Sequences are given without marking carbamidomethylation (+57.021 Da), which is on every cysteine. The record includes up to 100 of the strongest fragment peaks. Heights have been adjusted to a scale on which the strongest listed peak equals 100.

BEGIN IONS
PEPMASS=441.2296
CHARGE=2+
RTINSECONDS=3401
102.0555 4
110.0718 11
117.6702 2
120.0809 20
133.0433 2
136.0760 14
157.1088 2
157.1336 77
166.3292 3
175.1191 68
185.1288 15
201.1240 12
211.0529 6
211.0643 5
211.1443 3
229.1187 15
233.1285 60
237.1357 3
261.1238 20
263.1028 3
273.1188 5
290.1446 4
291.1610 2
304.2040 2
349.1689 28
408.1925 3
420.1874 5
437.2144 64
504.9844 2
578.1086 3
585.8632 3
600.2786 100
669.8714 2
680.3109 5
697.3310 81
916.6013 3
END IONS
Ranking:
- ALPYFDR (0.99)
Mods: none
Elemental formula: C42H60N10O11
Monoisotopic mass: 880.4443 Da
Error: +0.4 ppm
Share of listed intensity explained: 88%
Cleavages seen: 5 of 6
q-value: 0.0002
Residues whose order the peaks leave open: A1-L2
Labelled peaks: [(120.0809, "imm. F"), (136.0760, "imm. Y"), (157.1088, "y1-H2O"), (157.1336, "a2"), (175.1191, "y1"), (185.1288, "b2"), (211.1443, "int. LP"), (233.1285, "int. PY-CO"), (261.1238, "int. PY"), (263.1028, "int. FD"), (273.1188, "y2-NH3"), (290.1446, "y2"), (349.1689, "y5++"), (408.1925, "int. PYF"), (420.1874, "y3-NH3"), (437.2144, "y3"), (600.2786, "y4"), (680.3109, "y5-NH3"), (697.3310, "y5")]

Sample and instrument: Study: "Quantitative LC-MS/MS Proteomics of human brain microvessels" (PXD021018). Taxonomy: Homo sapiens. Label-free quantitative proteomics of microvessels isolated from human brain samples to measure drug-metabolizing enzymes, transporters and other proteins for use in physiologically based pharmacokinetic models. The samples are individual donor brains. Sample conditions: material: brain microvessels; extract: tryptic peptides (FASP). The digest was prepared with trypsin. The fragmentation method was HCD, and the measurements were made on Q Exactive HF.